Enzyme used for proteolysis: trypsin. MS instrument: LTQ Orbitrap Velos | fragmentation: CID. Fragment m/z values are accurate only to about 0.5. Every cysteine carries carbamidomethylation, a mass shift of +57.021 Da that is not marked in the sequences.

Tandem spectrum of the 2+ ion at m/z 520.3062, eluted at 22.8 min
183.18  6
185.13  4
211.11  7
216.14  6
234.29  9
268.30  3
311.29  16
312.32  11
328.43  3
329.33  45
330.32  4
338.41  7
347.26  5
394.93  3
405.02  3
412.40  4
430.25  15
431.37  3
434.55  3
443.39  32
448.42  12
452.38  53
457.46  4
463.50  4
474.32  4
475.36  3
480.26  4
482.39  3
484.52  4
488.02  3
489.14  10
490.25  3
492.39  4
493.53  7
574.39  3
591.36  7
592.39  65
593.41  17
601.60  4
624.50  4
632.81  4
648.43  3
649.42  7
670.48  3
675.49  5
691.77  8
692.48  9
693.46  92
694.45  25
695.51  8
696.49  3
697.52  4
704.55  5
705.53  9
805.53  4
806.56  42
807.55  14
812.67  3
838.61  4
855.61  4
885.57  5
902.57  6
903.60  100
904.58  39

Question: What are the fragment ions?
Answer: 185.13 is y1 +R[+10.0083] | 592.39 is y4 +PYF | 693.46 is y5 +T | 806.56 is y6 +L | 903.60 is y7 +P | 452.38 is y7++ | 234.29 is b2 +K[+8.0142]P | 448.42 is b4 +LT | 855.61 is b7 +PYF | 574.39 is y4-H2O | 675.49 is y5-H2O | 885.57 is y7-H2O | 443.39 is y7-H2O++ | 329.33 is b3-H2O | 430.25 is b4-H2O | 838.61 is b7-NH3 | 593.41 is y4 isotope | 694.45 is y5 isotope | 807.55 is y6 isotope | 904.58 is y7 isotope

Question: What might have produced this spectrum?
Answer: K[+8.0142]PLTPYFR[+10.0083] - confident

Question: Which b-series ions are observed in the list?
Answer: b2, b4 and b7.

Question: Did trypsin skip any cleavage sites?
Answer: None.

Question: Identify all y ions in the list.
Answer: y1, y4, y5, y6 and y7.